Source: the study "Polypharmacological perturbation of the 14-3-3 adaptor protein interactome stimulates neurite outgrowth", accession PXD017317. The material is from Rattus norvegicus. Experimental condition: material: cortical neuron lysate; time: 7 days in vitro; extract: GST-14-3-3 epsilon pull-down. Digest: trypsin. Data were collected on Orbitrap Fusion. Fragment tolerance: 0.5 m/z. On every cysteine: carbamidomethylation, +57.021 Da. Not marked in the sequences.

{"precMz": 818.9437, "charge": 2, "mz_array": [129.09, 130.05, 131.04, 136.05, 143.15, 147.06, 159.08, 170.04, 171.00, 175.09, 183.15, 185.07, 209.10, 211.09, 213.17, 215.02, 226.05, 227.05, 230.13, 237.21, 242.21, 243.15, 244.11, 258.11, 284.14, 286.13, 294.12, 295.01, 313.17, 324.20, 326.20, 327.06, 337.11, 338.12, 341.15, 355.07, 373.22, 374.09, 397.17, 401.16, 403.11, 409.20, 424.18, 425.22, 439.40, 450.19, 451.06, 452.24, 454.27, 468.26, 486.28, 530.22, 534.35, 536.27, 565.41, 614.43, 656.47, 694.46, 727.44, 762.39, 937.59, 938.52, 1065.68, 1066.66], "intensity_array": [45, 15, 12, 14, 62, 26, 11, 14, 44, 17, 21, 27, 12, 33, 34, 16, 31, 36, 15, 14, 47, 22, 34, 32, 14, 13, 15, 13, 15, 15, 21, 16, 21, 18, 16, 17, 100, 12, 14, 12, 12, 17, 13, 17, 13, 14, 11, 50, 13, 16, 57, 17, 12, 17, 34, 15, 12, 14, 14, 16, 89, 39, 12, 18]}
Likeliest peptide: GLASNQEPLLQLPEK
Estimated confidence: 0.90
Alternative assignments: none found
Modified residues: none; Theoretical neutral mass: 1635.8832 Da; Precursor error: -6.3 ppm; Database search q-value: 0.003; From protein: Transforming, acidic coiled-coil containing protein 2 (Tacc2, A0A0G2K598); Residues: 2524-2538; Taxon: Rattus norvegicus
Peak annotations: y3 at 373.22, y8 at 937.59, a2 at 143.15, y4 at 486.28, b3 at 242.21, y1-H2O at 129.09, b2 at 171.00, y8 13C at 938.52, y2-H2O at 258.11, y1 at 147.06, y9 at 1066.66, b5-H2O at 425.22, y4-H2O at 468.26, y5 at 614.43, y6 at 727.44, y3 13C at 374.09